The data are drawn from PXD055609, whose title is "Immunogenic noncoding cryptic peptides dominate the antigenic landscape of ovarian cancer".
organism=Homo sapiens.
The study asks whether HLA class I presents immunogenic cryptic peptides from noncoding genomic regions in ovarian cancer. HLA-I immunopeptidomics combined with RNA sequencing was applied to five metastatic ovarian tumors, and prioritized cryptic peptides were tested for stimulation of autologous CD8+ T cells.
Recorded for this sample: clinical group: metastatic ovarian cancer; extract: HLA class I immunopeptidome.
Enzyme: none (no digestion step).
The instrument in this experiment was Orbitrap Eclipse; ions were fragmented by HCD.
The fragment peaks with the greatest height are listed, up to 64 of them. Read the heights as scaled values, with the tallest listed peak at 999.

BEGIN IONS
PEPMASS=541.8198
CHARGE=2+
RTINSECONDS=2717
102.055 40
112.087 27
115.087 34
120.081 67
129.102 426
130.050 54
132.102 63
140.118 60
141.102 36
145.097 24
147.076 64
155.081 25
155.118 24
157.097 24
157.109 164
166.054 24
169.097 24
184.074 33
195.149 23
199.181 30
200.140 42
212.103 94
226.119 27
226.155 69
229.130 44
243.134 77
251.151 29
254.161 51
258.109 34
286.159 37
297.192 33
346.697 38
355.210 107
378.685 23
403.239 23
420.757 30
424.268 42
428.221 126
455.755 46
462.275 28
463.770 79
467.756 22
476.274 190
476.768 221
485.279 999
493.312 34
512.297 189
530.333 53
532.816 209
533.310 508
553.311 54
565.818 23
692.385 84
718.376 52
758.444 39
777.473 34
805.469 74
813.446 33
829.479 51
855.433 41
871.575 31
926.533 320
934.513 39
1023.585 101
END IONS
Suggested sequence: RPAVERLEL
Confidence: 99%
Mods: none
Calculated mass: 1081.6244 Da
Explained intensity: 38%
Cleavages seen: 7 of 8
Source protein: Microtubule-actin cross-linking factor 1, isoforms 1/2/3/4/5 (MACF1, Q9UPN3)
Location: 420-428
Neutral mass: 1081.625 Da
Residues whose order the peaks leave open: L7-E8
Annotation: precursor-NH3(2+) 533.310, y8 926.533, precursor-H2O(2+) 532.816, b8(2+) 476.274, b6(2+) 355.210, b6-NH3 692.385, y8(2+) 463.770, y2-H2O 243.134, b7-NH3 805.469, y1 132.102, b5 553.311, y4 530.333, b2 254.161, y7 829.479, b4 424.268, imm. E 102.055, b8-NH3 934.513, y6 758.444, b6-NH3(2+) 346.697, imm. R-NH3 112.087, b7-NH3(2+) 403.239, b8-NH3(2+) 467.756